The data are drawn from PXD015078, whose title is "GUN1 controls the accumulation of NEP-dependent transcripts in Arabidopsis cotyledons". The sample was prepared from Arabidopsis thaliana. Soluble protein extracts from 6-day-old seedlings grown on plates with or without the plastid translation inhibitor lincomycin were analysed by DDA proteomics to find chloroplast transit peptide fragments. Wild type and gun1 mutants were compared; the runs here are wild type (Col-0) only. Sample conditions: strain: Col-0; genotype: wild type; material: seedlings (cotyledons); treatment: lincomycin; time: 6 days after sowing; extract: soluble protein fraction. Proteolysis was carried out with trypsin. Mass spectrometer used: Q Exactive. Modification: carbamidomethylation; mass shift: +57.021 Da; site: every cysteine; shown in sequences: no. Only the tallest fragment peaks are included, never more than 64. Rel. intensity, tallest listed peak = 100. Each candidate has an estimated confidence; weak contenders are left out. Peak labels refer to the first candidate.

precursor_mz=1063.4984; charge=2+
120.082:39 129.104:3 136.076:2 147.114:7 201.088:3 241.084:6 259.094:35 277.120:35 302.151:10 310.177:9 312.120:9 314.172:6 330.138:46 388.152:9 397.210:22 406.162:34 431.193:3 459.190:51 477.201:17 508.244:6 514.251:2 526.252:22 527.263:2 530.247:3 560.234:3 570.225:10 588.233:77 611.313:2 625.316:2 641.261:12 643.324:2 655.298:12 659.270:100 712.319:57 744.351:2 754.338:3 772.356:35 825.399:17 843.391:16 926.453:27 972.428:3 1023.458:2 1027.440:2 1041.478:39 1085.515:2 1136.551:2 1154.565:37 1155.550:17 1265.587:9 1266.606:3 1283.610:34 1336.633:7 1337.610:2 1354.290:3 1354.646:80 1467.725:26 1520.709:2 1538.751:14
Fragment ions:
mz,ion
147.114,y_1 +K
310.177,y_2 +Y
397.210,y_3 +S
526.252,y_4 +E
655.298,y_5 +E
712.319,y_6 +G
825.399,y_7 +L
926.453,y_8 +T
1041.478,y_9 +D
1154.565,y_10 +L
1283.610,y_11 +E
1354.646,y_12 +A
1467.725,y_13 +I
1538.751,y_14 +A
459.190,b_4
588.233,b_5 +E
659.270,b_6 +A
772.356,b_7 +I
843.391,b_8 +A
972.428,b_9 +E
1085.515,b_10 +L
129.104,y_1-H2O
508.244,y_4-H2O
1023.458,y_9-H2O
1136.551,y_10-H2O
1265.587,y_11-H2O
1336.633,y_12-H2O
1337.610,y_12-NH3
570.225,b_5-H2O
641.261,b_6-H2O
754.338,b_7-H2O
302.151,a_3
431.193,a_4
560.234,a_5
201.088,internal EA
241.084,internal EE-H2O
259.094,internal EE
277.120,internal FE
314.172,internal EAI
388.152,internal FEE-H2O
406.162,internal FEE
477.201,internal AFEE
120.082,imm(F)
136.076,imm(Y)
Plausible peptides:
#1 (-17.03)-QAFEEAIAELDTLGEESYK (prob. 0.98)
Theoretical neutral mass: 2124.9739 Da; Precursor error: +3.9 ppm; Explained intensity: 91%; Backbone bonds with an ion: 15 of 18